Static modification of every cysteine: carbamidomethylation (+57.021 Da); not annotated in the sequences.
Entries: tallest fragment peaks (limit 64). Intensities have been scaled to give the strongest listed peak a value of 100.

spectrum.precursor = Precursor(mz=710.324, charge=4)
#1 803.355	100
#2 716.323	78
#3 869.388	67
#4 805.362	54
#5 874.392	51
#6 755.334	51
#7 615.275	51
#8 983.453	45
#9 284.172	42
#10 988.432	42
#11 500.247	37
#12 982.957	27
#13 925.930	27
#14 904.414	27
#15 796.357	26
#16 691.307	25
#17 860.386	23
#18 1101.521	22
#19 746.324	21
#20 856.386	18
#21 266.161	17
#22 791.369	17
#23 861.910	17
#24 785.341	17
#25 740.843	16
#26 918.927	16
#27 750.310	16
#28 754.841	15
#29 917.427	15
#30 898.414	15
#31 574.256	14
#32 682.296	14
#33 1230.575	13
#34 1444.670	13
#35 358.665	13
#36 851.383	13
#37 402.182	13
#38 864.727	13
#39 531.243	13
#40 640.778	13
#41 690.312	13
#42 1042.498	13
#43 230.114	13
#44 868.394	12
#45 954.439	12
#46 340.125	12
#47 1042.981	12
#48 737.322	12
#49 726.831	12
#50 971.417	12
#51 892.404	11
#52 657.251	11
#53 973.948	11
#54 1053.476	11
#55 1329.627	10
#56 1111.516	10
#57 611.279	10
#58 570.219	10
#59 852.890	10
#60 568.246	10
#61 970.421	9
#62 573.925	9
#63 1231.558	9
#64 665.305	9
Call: GATGTETHTSQVSHDVELNASTDSEHK
Match probability: 0.99
Modifications: none; Monoisotopic mass: 2837.2700 Da; Explained intensity: 68%; Bonds covered: 16 of 26; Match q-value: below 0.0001; Species: Gibberella zeae; Observed mass: 2837.267 Da; Order not shown by the fragments: G1-T3, T5-H8, S10-S13, S24-E25, H26-K27
Ions assigned:
* 230.114 = b3+
* 266.161 = y2-H2O+
* 284.172 = y2+
* 340.125 = internal SHD
* 358.665 = y6++
* 402.182 = y7++
* 500.247 = y4+
* 615.275 = y5+
* 716.323 = y6+
* 737.322 = b8-H2O+
* 746.324 = b15-H2O++
* 755.334 = b8+
* 785.341 = y7-H2O+
* 791.369 = y14++
* 796.357 = b16-NH3++
* 803.355 = y7+
* 851.383 = y23+++
* 856.386 = b9+
* 860.386 = b17-H2O++
* 869.388 = b17++
* 874.392 = y8+
* 917.427 = b18-NH3++
* 925.930 = b18++
* 970.421 = y9-H2O+
* 971.417 = y9-NH3+
* 973.948 = b19-H2O++
* 982.957 = b19++
* 983.453 = y18-NH3++
* 988.432 = y9+
* 1101.521 = y10+
* 1230.575 = y11+
* 1329.627 = y12+
* 1444.670 = y13+

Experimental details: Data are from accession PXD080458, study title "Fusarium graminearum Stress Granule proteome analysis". Sampled organism(s): Fusarium graminearum. The study characterises heat shock-induced stress granule-like structures in the wheat pathogen Fusarium graminearum, using purification followed by RNA-seq and proteomics. Proteins in the stress granule-enriched fraction were compared with whole-cell lysate under heat shock to find putative stress granule components, such as the mRNA export factor FgYra1. Recorded for this sample: extract: stress granule-enriched fraction. Proteins were digested with trypsin. The instrument used was Q Exactive.